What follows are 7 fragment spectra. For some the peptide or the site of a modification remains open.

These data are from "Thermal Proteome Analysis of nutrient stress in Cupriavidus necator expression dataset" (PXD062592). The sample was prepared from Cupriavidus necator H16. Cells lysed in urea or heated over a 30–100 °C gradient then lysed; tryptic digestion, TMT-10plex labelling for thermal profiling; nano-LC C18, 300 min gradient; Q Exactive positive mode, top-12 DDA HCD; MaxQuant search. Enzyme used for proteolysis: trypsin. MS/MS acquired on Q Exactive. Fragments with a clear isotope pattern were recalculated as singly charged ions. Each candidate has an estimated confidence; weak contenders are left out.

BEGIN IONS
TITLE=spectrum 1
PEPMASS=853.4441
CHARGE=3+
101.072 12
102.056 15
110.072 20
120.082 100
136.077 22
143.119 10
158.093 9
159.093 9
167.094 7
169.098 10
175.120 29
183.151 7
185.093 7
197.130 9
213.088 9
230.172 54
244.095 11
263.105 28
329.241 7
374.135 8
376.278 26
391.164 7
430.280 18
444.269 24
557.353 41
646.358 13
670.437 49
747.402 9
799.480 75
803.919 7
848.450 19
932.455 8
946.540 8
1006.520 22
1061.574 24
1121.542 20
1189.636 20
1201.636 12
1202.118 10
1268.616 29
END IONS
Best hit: (tmt)-VDLIEFDQVFDSATTSEGVVR picked at isotope +2 (almost certain, 99%)
Formula: C110[13C]4H179N26[15N]O39
Species: Cupriavidus necator
Order taken from the database: S12-A13, S16-E17, G18-V20
Assigned peaks: 101.072 is Imm-Q; 102.056 is Imm-E; 120.082 is Imm-F; 158.093 is y1-NH3; 175.120 is y1; 230.172 is cleaved tag; 244.095 is int(DQ); 263.105 is int(FD); 329.241 is b1; 391.164 is int(FDQ); 430.280 is y4; 444.269 is b2; 557.353 is b3; 646.358 is y6; 670.437 is b4; 747.402 is y7; 799.480 is b5; 848.450 is y8; 946.540 is b6; 1006.520 is y10; 1061.574 is b7; 1121.542 is y11; 1189.636 is b8; 1268.616 is y12

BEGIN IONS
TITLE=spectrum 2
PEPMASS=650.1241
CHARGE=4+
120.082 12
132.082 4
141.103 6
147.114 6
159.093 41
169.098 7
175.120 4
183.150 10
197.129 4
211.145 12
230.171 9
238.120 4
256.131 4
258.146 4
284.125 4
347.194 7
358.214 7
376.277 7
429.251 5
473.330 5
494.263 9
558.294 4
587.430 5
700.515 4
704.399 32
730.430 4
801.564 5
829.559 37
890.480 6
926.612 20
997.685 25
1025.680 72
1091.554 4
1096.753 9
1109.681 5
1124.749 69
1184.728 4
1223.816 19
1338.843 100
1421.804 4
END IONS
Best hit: (tmt)-PVTAEGRPAAVLRFC(cam)VRELAR (less likely, 25%); else (tmt)-KLEPVVVDPASNWPLFAEK(tmt) (less likely, 20%)
Assigned peaks for the first candidate: 120.082 is Imm-F; 175.120 is y1; 230.171 is cleaved tag

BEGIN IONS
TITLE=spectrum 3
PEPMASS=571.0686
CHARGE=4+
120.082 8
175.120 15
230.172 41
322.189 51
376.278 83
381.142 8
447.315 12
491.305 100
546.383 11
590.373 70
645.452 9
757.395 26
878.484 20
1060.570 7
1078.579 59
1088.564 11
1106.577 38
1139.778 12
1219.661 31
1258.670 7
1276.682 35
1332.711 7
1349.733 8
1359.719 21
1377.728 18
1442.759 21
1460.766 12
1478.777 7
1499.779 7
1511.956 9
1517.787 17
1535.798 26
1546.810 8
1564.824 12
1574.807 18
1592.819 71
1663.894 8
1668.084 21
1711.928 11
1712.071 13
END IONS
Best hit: (tmt)-H(cam)ARP(ox)NPMLGTTGGVVDK(tmt) (more likely than not, 70%)
Assigned peaks: 230.172 is cleaved tag; 376.278 is y1; 491.305 is y2; 590.373 is y3; 878.484 is b5; 1078.579 is a7; 1088.564 is b7-H2O; 1106.577 is b7; 1219.661 is b8; 1258.670 is b9-H2O; 1276.682 is b9; 1349.733 is a10; 1359.719 is b10-H2O; 1377.728 is b10; 1460.766 is b11-H2O; 1478.777 is b11; 1517.787 is b12-H2O; 1535.798 is b12; 1564.824 is a13; 1574.807 is b13-H2O; 1592.819 is b13

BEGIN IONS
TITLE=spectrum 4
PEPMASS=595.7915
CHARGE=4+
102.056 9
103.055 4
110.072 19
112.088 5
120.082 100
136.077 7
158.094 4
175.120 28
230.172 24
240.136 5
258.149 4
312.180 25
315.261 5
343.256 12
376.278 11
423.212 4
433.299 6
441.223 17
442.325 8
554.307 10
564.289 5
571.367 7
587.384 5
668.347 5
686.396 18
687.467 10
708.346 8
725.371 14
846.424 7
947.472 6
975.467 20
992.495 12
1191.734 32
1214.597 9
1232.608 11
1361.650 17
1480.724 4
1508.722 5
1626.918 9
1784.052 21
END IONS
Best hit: IVEDC(cam)EK(tmt)EEFFGNIEHR (almost certain, 99%)
Formula: C101[13C]4H159N26[15N]O34S
Species: Cupriavidus necator
Order taken from the database: I1-E8
Assigned peaks: 102.056 is Imm-E; 110.072 is Imm-H; 112.088 is Imm-R-NH3; 120.082 is Imm-F; 158.094 is y1-NH3; 175.120 is y1; 230.172 is cleaved tag; 312.180 is y2; 423.212 is y3-H2O; 441.223 is y3; 554.307 is y4; 668.347 is y5; 708.346 is y6-NH3; 725.371 is y6; 1214.597 is b8-H2O; 1232.608 is b8; 1361.650 is b9; 1480.724 is a10; 1508.722 is b10

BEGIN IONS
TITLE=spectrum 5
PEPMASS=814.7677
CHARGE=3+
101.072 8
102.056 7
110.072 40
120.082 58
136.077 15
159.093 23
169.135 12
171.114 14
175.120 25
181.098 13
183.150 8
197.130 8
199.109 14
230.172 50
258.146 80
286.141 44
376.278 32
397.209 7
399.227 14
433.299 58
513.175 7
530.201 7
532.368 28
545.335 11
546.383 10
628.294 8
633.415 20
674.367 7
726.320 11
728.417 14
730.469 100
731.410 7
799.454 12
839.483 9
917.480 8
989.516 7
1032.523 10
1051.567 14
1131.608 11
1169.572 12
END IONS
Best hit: (tmt)-EGLQAAFNAIFPISSHNGLAR (about even, 55%)
Assigned peaks: 101.072 is Imm-Q; 102.056 is Imm-E; 110.072 is Imm-H; 120.082 is Imm-F; 175.120 is y1; 230.172 is cleaved tag; 728.417 is b5; 799.454 is b6; 1051.567 is y10; 1131.608 is b9

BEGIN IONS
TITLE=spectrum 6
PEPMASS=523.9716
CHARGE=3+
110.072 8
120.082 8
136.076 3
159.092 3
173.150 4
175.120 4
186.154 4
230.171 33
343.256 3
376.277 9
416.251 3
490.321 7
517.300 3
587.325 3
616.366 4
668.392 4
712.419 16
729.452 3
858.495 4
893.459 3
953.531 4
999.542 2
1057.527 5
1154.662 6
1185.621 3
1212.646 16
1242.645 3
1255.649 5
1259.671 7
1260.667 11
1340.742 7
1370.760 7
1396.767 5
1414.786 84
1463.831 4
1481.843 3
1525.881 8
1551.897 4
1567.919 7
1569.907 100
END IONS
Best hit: no reliable match

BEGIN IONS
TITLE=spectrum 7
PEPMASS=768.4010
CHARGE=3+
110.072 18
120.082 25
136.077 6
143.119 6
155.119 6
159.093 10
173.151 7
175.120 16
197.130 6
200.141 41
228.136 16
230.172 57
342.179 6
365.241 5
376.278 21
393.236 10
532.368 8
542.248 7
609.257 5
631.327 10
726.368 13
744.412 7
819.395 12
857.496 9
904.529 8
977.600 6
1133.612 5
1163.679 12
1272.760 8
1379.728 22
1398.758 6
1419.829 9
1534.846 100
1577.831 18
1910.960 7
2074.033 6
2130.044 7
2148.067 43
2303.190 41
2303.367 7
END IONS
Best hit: not identified